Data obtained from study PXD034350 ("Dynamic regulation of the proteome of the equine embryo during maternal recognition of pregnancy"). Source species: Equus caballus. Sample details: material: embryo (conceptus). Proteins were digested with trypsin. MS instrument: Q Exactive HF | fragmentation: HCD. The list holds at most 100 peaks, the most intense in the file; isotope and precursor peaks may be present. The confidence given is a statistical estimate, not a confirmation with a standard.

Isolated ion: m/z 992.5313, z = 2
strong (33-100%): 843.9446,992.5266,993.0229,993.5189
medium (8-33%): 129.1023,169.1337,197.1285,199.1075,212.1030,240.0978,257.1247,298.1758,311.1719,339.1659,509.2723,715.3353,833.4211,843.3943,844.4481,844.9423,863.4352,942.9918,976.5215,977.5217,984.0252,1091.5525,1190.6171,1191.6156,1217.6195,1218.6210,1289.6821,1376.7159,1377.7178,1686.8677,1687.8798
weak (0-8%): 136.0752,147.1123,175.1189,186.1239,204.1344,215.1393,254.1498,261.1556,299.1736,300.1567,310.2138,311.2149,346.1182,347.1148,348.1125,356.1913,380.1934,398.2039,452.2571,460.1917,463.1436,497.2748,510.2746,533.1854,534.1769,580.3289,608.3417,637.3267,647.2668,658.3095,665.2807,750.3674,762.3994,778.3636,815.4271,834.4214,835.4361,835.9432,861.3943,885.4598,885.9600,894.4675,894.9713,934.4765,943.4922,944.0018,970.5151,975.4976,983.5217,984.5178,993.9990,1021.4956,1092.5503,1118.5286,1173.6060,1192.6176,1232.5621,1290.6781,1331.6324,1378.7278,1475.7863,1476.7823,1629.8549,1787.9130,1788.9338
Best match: VPTPNVSVVDLTC(cam)RLE(cam)K (prob. 70%)
Measured neutral mass: 1983.048 Da
Fragment ions: 147.1123 y1 | 762.3994 y5 | 863.4352 y6 | 976.5215 y7 | 1091.5525 y8 | 1190.6171 y9 | 1289.6821 y10 | 1376.7159 y11 | 1475.7863 y12 | 1686.8677 y14 | 843.9446 y14(2+) | 1787.9130 y15 | 894.4675 y15(2+) | 942.9918 y16(2+) | 197.1285 b2 | 298.1758 b3 | 509.2723 b5 | 608.3417 b6 | 129.1023 y1-18 | 1173.6060 y9-17 | 835.4361 y14-17(2+) | 885.4598 y15-18(2+) | 934.4765 y16-17(2+) | 169.1337 a2 | 983.5217 prec-18(2+) | 984.0252 prec-17(2+) | 992.5266 prec(2+) | 199.1075 int. PT | 212.1030 int. PN | 215.1393 int. LT | 300.1567 int. LE(cam) | 311.1719 int. PNV | 398.2039 int. PNVS | 510.2746 b5+i | 835.9432 y14-17(2+)+i | 844.4481 y14(2+)+i | 844.9423 y14(2+)+2i | 885.9600 y15-18(2+)+i | 894.9713 y15(2+)+i | 943.4922 y16(2+)+i | 944.0018 y16(2+)+2i | 977.5217 y7+i | 993.0229 prec(2+)+i | 993.5189 prec(2+)+2i | 1092.5503 y8+i | 1191.6156 y9+i | 1192.6176 y9+2i | 1290.6781 y10+i | 1377.7178 y11+i | 1378.7278 y11+2i | 1476.7823 y12+i | 1687.8798 y14+i